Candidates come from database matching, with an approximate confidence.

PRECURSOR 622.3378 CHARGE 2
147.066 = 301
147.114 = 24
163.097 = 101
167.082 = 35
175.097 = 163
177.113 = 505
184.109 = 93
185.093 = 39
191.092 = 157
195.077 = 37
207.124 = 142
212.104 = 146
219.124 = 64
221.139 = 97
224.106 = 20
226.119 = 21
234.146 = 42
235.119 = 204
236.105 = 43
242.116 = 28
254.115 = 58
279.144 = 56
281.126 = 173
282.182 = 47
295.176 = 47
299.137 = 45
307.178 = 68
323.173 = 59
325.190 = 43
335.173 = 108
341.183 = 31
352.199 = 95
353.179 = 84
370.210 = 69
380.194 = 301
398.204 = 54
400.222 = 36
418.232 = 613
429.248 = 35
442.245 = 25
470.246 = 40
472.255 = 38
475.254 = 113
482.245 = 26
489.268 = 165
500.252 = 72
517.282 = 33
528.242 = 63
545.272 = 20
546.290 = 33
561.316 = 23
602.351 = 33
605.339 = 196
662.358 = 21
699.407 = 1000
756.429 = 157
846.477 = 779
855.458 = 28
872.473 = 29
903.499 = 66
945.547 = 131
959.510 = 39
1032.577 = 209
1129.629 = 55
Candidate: (cam)-GPSVFPLAPSSK
Probability correct: 80%
Measured neutral mass: 1242.661 Da
Identified fragments: {"147.114": "y1", "167.082": "internal PS-18", "184.109": "a2", "185.093": "internal PS", "212.104": "b2", "234.146": "y2", "281.126": "b3-18", "282.182": "internal PLA", "299.137": "b3", "370.210": "a4", "380.194": "b4-18", "398.204": "b4", "400.222": "y4-18", "418.232": "y4", "429.248": "internal FPLA", "489.268": "y5", "517.282": "a5", "545.272": "b5", "602.351": "y6", "699.407": "y7", "846.477": "y8", "945.547": "y9", "1032.577": "y10", "1129.629": "y11"}

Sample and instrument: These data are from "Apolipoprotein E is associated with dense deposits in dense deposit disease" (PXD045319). The analysed material came from Homo sapiens. Conditions of this sample: material: laser-microdissected glomeruli (FFPE kidney biopsy); clinical group: C3 glomerulonephritis. For digestion, trypsin was used.